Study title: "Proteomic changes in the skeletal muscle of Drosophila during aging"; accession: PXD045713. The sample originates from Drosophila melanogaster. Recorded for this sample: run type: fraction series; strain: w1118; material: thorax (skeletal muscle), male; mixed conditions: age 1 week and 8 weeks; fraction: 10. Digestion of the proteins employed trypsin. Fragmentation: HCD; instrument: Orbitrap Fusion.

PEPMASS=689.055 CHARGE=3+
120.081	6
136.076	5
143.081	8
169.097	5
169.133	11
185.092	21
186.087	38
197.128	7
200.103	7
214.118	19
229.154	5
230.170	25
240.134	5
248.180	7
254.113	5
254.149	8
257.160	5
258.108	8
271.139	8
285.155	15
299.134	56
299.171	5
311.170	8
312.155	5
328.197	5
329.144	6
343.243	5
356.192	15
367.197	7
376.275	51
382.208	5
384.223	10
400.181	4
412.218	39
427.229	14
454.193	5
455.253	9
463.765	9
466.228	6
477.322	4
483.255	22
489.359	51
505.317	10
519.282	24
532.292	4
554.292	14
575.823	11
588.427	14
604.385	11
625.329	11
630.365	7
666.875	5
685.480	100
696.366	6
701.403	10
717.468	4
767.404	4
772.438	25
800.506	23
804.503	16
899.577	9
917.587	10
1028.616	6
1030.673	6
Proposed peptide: [Acetyl]-AANIAAAAAAAQEVDPVLK[TMT6plex] (very strong, 99%)
Mods: acetylation on the N-terminus and a TMT 6/10/11-plex tag on K19 | Theoretical neutral mass: 2064.1418 Da | Matched intensity: 69% | Source protein: Integrator complex subunit 12 (IntS12, Q9VBB3) | Protein positions: 2-20 | Protein's organism: Drosophila melanogaster | Measured neutral mass: 2064.143 Da | Residues whose order the peaks leave open: A1-A2, A10-Q12
Ion assignments:
int. AA 143.081
int. PV-CO 169.133
b2 185.092
int. AN 186.087
int. PV 197.128
int. AQ 200.103
int. AAA 214.118
intact tag 230.170
int. QE 258.108
a3 271.139
int. AAAA 285.155
b3 299.134
int. ANI 299.171
int. VDP 312.155
int. AQE 329.144
y4++ 343.243
y1 376.275
a4 384.223
int. AAQE 400.181
b4 412.218
b5-NH3 466.228
b5 483.255
y2 489.359
b6 554.292
y3 588.427
b7 625.329
y4 685.480
b8 696.366
b9 767.404
y5 800.506
y6 899.577
y7 1028.616